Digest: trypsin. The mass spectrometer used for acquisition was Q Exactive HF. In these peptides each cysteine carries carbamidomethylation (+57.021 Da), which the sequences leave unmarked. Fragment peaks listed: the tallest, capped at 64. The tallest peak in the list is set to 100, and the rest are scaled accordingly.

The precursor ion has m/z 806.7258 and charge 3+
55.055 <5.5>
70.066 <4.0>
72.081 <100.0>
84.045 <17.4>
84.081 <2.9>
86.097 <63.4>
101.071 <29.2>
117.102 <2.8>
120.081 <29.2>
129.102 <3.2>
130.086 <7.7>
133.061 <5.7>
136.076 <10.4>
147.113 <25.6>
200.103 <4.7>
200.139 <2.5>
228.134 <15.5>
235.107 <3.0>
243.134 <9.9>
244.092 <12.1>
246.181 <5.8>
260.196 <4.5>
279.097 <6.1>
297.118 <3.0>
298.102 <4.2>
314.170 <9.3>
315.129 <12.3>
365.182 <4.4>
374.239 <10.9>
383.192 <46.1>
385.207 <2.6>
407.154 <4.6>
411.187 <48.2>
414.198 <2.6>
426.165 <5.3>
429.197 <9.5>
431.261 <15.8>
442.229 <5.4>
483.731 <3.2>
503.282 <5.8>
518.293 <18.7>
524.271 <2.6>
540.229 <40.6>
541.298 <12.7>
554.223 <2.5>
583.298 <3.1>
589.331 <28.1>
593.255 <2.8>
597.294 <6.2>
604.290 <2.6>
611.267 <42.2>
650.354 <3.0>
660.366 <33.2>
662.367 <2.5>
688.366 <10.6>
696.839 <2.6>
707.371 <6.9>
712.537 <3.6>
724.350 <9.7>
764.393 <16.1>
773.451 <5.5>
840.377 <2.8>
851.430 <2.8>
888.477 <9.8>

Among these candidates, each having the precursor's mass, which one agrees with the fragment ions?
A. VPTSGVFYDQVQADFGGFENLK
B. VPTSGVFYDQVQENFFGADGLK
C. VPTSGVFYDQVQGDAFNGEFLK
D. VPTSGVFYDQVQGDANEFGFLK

Best fit: A

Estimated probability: 0.99
Annotated peaks: imm P = 70.07, imm V = 72.08, imm E-H2O = 84.05, imm K-NH3 = 84.08, imm L/I = 86.10, imm Q = 101.07, imm F = 120.08, y1-H2O = 129.10, y1-NH3 = 130.09, imm Y = 136.08, y1 = 147.11, y2 = 260.20, int. QAD = 315.13, y3 = 374.24, b4 = 385.21, int. YDQ = 407.15, int. VQAD = 414.20, int. FYD = 426.17, b5 = 442.23, y4 = 503.28, b6 = 541.30, int. FYDQ = 554.22, y11-H2O++ = 604.29, y5 = 650.35, a7 = 660.37, b7 = 688.37, y6 = 707.37, y7 = 764.39, b8 = 851.43